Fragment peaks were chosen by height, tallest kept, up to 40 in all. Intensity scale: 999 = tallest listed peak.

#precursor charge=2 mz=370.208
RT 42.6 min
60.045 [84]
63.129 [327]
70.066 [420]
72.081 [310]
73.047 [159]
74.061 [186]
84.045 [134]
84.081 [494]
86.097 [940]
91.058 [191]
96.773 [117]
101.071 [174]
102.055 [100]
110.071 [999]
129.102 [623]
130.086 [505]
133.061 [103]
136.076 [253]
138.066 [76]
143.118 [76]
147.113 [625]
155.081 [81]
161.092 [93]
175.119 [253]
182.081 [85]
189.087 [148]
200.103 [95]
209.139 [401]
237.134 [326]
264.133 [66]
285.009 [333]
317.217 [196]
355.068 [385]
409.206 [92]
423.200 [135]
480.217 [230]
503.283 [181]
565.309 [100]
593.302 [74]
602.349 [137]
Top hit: HVADGIK, 99%
Chemical formula: C32H54N10O10 | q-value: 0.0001 | Stretches of unproven order: A3-D4
Peak identities:
* 147.113 = y1
* 317.217 = y3
* 503.283 = y5
* 602.349 = y6
* 237.134 = b2
* 423.200 = b4
* 480.217 = b5
* 593.302 = b6
* 129.102 = y1-H2O
* 130.086 = y1-NH3
* 209.139 = a2
* 565.309 = a6
* 72.081 = Imm-V
* 84.081 = Imm-K-NH3
* 86.097 = Imm-L/I
* 110.071 = Imm-H

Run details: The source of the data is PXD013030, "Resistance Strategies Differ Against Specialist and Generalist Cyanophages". Conditions of this sample: organism: Synechococcus; treatment: cyanophage infection. The peptides result from digestion with trypsin. Spectra were recorded on Q Exactive using HCD fragmentation.